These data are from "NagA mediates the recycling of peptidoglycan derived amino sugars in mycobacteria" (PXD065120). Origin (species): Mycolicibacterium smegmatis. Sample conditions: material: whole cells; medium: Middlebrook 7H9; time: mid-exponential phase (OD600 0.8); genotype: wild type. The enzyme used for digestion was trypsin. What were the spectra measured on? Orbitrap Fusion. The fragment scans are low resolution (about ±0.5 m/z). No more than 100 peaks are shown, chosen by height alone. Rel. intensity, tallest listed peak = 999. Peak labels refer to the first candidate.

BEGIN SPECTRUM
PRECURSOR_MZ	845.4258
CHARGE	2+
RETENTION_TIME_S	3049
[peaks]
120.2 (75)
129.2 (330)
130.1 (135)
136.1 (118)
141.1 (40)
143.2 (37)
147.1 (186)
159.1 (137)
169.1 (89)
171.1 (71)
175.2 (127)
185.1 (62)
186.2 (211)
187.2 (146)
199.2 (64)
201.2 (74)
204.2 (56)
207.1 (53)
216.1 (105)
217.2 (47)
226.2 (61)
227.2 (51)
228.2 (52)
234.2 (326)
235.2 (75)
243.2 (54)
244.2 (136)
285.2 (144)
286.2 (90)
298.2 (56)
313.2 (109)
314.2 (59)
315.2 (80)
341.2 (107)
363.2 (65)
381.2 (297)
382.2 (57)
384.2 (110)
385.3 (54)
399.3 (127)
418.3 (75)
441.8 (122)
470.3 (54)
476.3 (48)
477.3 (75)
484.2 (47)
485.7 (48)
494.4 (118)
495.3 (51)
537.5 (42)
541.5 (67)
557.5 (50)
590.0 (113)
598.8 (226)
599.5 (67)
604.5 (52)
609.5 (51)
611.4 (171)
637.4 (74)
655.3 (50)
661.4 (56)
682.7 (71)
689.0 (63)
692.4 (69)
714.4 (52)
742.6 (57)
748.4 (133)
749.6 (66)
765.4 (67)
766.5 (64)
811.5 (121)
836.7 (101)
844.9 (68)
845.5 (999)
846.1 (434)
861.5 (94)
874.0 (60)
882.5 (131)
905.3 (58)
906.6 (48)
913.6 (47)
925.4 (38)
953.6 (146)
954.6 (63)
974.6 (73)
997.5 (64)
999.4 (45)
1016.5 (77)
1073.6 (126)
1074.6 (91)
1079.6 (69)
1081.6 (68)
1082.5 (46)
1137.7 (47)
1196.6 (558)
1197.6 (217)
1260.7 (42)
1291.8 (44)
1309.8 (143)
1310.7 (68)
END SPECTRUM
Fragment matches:
- y1, 147.1
- y2, 234.2
- y3, 381.2
- y4, 494.4
- y5, 609.5
- y10, 1079.6
- b2, 243.2
- b3, 399.3
- b5, 611.4
- b7, 811.5
- b8, 882.5
- b9, 953.6
- b10, 1081.6
- b11, 1196.6
- b11^2, 598.8
- b12, 1309.8
- y1-18, 129.2
- y4-18, 476.3
- y8-18, 861.5
- a9, 925.4
- parent-18^2, 836.7
- immonium F, 120.2
- y4+i, 495.3
- b9+i, 954.6
- b10+i, 1082.5
- b11+i, 1197.6
- b12+i, 1310.7
Matches: {"IERPDAEAAQDIFSK": "very strong"}
Modifications: none
Elemental formula: C73H116N20O26
Monoisotopic mass: 1688.8370 Da
Precursor error: +0.0 ppm
Cleavages seen: 11 of 14
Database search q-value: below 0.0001
Source protein: Proteasome-associated ATPase (mpa, A0QZ54)
Species: Mycolicibacterium smegmatis
Precursor neutral mass: 1688.837 Da